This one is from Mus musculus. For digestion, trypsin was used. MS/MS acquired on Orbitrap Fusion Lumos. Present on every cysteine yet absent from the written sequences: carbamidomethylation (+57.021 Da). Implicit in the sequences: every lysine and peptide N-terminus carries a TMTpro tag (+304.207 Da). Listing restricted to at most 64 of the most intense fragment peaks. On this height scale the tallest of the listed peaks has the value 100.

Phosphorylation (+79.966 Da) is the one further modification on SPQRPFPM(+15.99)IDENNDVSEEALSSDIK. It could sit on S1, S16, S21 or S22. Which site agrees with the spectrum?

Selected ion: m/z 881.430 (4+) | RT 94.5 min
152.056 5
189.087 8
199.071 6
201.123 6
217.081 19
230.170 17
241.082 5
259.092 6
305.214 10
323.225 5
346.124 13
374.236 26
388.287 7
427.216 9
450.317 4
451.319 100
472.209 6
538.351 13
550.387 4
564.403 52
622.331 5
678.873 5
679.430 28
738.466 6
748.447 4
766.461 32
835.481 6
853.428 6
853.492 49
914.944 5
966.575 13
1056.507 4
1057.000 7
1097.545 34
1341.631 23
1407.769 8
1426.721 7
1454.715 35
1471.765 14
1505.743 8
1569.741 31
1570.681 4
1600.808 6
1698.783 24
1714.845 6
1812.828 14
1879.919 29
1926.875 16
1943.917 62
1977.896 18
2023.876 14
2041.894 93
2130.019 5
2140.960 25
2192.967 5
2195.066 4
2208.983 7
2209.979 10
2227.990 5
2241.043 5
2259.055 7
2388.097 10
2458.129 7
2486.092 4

For b6+ at 1097.545, b9+ at 1454.715 and b14+ at 2041.894, S1 gives a match and placement on S16 gives none. Judged by b6+ at 1097.545, b9+ at 1454.715 and b14+ at 2041.894, the fit is to S1 and not to S21. Fits S1, not S22: b6+ at 1097.545, b9+ at 1454.715 and b14+ at 2041.894. Site assignment: S1 (S(+79.97)PQRPFPM(+15.99)IDENNDVSEEALSSDIK).

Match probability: 0.99
Assignments: 189.087 -> internal SE-CO, 199.071 -> internal SE-H2O, 201.123 -> internal LS, 217.081 -> internal SE, 241.082 -> internal EE-H2O, 259.092 -> internal EE, 305.214 -> tag ion, 346.124 -> internal SEE, 427.216 -> b4++, 451.319 -> y1+, 472.209 -> b1+, 564.403 -> y2+, 622.331 -> b8-H3PO4++, 678.873 -> b9-H3PO4++, 679.430 -> y3+, 748.447 -> y4-H2O+, 766.461 -> y4+, 835.481 -> y5-H2O+, 853.428 -> b4+, 853.492 -> y5+, 914.944 -> b13-H3PO4++, 966.575 -> y6+, 1097.545 -> b6+, 1341.631 -> b8+, 1426.721 -> a9+, 1454.715 -> b9+, 1471.765 -> b10-H3PO4+, 1505.743 -> b10-CH4SO+, 1569.741 -> b10+, 1600.808 -> b11-H3PO4+, 1698.783 -> b11+, 1714.845 -> b12-H3PO4+, 1812.828 -> b12+, 1926.875 -> b13+, 1943.917 -> b14-H3PO4+, 1977.896 -> b14-CH4SO+, 2023.876 -> b14-H2O+, 2041.894 -> b14+, 2130.019 -> b16-H3PO4+, 2140.960 -> b15+, 2209.979 -> b16-H2O+, 2227.990 -> b16+, 2259.055 -> b17-H3PO4+, 2388.097 -> b18-H3PO4+, 2486.092 -> b18+